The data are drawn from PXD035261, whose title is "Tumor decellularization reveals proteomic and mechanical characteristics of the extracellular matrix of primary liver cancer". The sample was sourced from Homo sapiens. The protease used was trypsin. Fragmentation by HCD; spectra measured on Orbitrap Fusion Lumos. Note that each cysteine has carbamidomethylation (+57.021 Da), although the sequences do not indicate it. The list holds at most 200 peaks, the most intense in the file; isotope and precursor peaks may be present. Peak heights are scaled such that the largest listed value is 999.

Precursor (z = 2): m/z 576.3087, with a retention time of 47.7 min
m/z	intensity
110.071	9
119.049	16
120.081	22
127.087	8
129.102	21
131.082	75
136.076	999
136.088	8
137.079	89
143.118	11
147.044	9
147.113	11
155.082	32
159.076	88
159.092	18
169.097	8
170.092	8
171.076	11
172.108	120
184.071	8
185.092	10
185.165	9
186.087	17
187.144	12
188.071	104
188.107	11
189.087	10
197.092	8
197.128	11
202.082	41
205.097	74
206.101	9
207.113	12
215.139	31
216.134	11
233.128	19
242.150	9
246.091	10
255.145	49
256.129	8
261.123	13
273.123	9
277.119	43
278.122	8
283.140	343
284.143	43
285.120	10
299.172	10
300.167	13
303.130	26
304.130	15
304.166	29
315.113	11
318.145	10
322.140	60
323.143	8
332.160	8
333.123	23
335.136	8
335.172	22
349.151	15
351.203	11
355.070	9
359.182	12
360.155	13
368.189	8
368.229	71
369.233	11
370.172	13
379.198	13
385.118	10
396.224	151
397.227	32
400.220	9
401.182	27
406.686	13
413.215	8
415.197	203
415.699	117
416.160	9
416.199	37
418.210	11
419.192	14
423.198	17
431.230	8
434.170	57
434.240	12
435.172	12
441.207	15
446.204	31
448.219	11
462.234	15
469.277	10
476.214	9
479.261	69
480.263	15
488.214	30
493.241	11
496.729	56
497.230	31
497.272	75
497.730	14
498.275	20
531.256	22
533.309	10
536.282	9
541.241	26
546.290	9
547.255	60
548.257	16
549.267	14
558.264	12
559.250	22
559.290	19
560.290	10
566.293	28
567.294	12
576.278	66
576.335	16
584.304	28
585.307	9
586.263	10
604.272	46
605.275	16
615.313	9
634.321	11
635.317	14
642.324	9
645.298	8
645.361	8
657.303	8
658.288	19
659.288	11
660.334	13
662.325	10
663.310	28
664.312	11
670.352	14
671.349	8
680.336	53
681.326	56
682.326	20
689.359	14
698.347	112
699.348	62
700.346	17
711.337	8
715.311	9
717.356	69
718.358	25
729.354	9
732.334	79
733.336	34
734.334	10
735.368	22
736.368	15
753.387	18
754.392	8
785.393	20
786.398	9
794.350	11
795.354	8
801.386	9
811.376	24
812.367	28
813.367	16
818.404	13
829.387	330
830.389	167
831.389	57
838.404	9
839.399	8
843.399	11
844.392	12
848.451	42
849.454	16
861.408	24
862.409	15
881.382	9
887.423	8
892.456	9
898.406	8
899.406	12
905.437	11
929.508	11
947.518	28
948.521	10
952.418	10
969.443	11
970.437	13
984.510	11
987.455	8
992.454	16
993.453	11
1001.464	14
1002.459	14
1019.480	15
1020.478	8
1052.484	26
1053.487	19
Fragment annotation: 136.076 is Y immonium; 137.079 is Y immonium iso1; 159.092 is W immonium; 205.097 is y1; 206.101 is y1 iso1; 216.134 is b2; 256.129 is internal-SPA; 304.166 is y2; 332.160 is internal-PAY; 359.182 is b7-18^2; 368.189 is b7^2; 400.220 is b4; 419.192 is internal-SPAY; 546.290 is internal-PAYTL; 634.321 is b6; 645.361 is internal-PAYTLV; 717.356 is b7-18; 718.358 is b7-18 iso1; 735.368 is b7; 736.368 is b7 iso1; 848.451 is b8; 849.454 is b8 iso1; 929.508 is b9-18; 947.518 is b9; 948.521 is b9 iso1
Ranked matches:
1. SKSPAYTLVW, probability 60%
Neutral mass: 1150.603 Da